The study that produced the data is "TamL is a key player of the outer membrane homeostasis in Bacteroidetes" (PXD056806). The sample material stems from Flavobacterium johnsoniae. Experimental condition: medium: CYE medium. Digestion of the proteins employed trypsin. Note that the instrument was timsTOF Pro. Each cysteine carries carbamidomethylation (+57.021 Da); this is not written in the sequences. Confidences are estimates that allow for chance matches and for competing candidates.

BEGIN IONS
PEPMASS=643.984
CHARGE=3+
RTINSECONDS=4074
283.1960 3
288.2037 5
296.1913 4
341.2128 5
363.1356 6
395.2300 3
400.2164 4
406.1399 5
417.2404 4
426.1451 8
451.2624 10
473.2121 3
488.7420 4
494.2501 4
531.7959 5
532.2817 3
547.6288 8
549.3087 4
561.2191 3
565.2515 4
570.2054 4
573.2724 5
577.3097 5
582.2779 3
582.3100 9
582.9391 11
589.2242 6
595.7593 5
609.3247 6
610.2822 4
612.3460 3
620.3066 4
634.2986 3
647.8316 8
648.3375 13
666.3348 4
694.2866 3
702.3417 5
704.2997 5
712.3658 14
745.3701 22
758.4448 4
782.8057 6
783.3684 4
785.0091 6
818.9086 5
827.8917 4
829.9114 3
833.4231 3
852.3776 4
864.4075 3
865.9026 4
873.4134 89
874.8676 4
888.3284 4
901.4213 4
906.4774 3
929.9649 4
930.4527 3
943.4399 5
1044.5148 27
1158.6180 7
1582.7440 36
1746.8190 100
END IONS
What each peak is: 288.2037: y2 | 451.2624: y3 | 494.2501: y7++ | 582.3100: y4 | 620.3066: y14+++ | 647.8316: y10++ | 648.3375: y10++ M+1 | 745.3701: y5 | 783.3684: y12-NH3++ | 864.4075: y13-H2O++ | 873.4134: y13++ | 929.9649: y14++ | 943.4399: b8 | 1044.5148: y8 | 1582.7440: y12
Proposed peptide: AIYCQHIGIEYMYIR
Posterior probability: 0.99
Mods: only the fixed ones | Calculated mass: 1928.9277 Da | Cleavages seen: 10 of 14 | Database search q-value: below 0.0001 | Neutral mass: 1928.930 Da | Stretches of unproven order: C4-Q5, H6-I7, I9-E10, I14-R15